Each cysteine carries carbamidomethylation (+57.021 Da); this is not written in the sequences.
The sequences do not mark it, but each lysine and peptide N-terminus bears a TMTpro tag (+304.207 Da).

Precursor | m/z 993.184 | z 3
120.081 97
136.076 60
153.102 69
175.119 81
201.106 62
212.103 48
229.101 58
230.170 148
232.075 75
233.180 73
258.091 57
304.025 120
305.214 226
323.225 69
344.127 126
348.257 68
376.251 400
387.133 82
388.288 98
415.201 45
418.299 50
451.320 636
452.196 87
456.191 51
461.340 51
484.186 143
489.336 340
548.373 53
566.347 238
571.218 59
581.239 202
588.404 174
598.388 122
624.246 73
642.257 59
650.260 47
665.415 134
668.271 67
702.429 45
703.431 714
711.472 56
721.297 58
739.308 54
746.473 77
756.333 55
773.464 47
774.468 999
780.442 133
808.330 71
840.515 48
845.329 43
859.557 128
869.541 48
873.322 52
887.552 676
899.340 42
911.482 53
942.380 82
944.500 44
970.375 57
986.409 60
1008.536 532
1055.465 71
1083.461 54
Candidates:
- AIVDALPPPCESACALPMDVDK (prob. 0.99)
Molecular formula: C117[13C]14H215N27[15N]4O40S3 | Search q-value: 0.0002 | Organism: Rattus norvegicus | Residues whose order the peaks leave open: P7-L16
Interpreted peaks:
  201.106 internal-PM-CO
  229.101 internal-PM
  232.075 internal-AC
  258.091 internal-PC
  305.214 whole tag
  344.127 internal-PMD
  348.257 a1
  376.251 b1
  387.133 internal-PCE
  451.320 y1
  452.196 internal-PPPC
  461.340 a2
  484.186 internal-PPCE
  489.336 b2
  566.347 y2
  571.218 internal-PPCES
  581.239 internal-PPPCE
  588.404 b3
  642.257 internal-PPCESA
  665.415 y3
  668.271 internal-PPPCES
  703.431 b4
  746.473 a5
  774.468 b5
  780.442 y4
  859.557 a6
  869.541 b6-H2O
  887.552 b6
  911.482 y5
  1008.536 y6

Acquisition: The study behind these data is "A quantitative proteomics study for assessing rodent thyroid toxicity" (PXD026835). The sample was prepared from Rattus norvegicus. The sample: strain: Wistar (RjHan:WI), male; material: liver; fraction: 2. Proteins were proteolysed with trypsin. Spectra were recorded on Q Exactive HF using HCD fragmentation.